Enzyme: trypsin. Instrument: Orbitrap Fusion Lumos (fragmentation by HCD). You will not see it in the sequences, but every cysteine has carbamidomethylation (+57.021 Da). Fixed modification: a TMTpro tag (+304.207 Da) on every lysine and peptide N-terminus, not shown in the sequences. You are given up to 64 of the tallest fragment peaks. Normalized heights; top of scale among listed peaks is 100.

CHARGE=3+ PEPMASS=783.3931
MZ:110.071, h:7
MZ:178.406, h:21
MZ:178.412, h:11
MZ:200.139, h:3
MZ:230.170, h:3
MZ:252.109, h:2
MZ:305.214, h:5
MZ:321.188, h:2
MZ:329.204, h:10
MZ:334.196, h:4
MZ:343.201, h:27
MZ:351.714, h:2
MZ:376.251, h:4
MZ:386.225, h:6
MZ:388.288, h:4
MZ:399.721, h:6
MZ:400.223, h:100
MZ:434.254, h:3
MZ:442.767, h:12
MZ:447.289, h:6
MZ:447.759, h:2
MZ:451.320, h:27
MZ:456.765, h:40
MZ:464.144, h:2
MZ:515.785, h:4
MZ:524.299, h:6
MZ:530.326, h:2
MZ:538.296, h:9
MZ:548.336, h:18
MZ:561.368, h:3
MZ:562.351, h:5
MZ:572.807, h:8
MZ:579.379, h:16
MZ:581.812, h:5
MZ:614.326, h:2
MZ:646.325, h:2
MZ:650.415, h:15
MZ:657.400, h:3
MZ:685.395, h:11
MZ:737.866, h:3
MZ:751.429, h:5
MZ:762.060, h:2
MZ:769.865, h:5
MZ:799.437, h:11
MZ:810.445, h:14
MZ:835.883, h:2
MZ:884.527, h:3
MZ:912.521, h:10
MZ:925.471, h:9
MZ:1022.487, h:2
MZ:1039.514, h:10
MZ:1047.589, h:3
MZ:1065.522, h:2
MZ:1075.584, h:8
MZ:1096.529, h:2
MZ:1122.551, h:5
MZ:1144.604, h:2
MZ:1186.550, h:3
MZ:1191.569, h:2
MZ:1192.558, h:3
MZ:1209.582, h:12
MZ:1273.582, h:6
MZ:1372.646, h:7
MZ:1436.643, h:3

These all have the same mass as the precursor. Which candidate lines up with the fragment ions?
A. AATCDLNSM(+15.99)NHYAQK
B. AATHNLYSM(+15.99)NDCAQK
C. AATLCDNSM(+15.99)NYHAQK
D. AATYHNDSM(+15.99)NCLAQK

Selected: B, AATHNLYSM(+15.99)NDCAQK. Totals of matched b and y ions: 6 for A, 22 for B, 6 for C and 6 for D.

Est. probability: 99%
Ions assigned:
  400.22 b5^2
  456.77 b6^2
  343.20 b4^2
  451.32 y1
  548.34 b3
  579.38 y2
  650.42 y3
  810.45 y4
  1209.58 y8-64
  799.44 b5
  685.40 b4
  1039.51 y6
  912.52 b6
  925.47 y5
  538.30 b7^2
  1075.58 b7
  572.81 b8-18^2
  110.07 imm. H
  1372.65 y9-64
  447.29 b2
  1273.58 y8
  581.81 b8^2
  562.35 y2-17
  769.87 b11^2
  1122.55 y7-64
  305.21 cleaved tag
  376.25 b1
  334.20 b4-18^2
  657.40 a4
  561.37 y2-18
  1436.64 y9
  1186.55 y7
  1047.59 a7
  884.53 a6
  530.33 b3-18
  1022.49 y6-17
  464.14 internal SM(+15.99)ND
  447.76 b6-18^2
  762.06 precursor-64^3
  1144.60 b8-18
  646.33 b9-18^2
  252.11 internal HN